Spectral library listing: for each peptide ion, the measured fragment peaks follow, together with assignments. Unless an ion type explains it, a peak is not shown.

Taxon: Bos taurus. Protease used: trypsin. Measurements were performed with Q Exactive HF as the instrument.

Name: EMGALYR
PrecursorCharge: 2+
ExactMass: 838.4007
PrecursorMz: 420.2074
mz: [84.045, 86.097, 102.055, 104.053, 136.075, 175.119, 233.095, 242.148, 243.079, 300.103, 321.156, 338.182, 371.138, 451.265, 522.303, 579.323]
intensity: [189, 999, 215, 122, 205, 553, 287, 62, 325, 225, 98, 513, 123, 651, 93, 976]
annotation: ["imm(E-H2O)", "imm(L/I)", "a1", "imm(M)", "imm(Y)", "y1", "a2", "int(GAL)", "b2-H2O", "b3-H2O", "y2-NH3", "y2", "b4-H2O", "y3", "y4", "y5"]
Reliability: 99%

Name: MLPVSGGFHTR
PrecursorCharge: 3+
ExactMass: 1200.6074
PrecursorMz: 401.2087
mz: [86.097, 104.053, 110.071, 120.081, 175.119, 217.136, 245.131, 319.835, 381.188, 413.222, 430.720, 674.334, 761.367, 860.431]
intensity: [999, 279, 295, 380, 156, 757, 139, 272, 353, 76, 99, 115, 601, 85]
annotation: ["imm(L/I)", "imm(M)", "imm(H)", "imm(F)", "y1", "a2", "b2", "y9³⁺", "y7²⁺", "y3", "y8²⁺", "y6", "y7", "y8"]
Reliability: 99%

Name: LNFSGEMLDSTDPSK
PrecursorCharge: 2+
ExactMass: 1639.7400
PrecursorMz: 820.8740
mz: [120.081, 147.112, 211.108, 228.134, 235.109, 331.197, 375.202, 634.300, 749.325, 862.419, 993.455, 994.453, 1179.509, 1266.546, 1413.604]
intensity: [243, 115, 211, 999, 120, 562, 182, 270, 228, 200, 209, 210, 278, 349, 114]
annotation: ["imm(F)", "y1", "b2-NH3", "b2", "int(FS)", "y3", "b3", "y6", "y7", "y8", "y9", "y9 13C", "y11", "y12", "y13"]
Reliability: 99%

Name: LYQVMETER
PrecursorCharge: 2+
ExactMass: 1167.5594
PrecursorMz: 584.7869
mz: [84.045, 86.097, 101.071, 102.055, 104.053, 136.076, 175.118, 249.160, 405.212, 534.250, 665.289, 892.418]
intensity: [174, 999, 312, 78, 419, 477, 208, 264, 139, 75, 215, 224]
annotation: ["imm(E-H2O)", "imm(L/I)", "imm(Q)", "imm(E)", "imm(M)", "imm(Y)", "y1", "a2", "b3", "y4", "y5", "y7"]
Reliability: 99%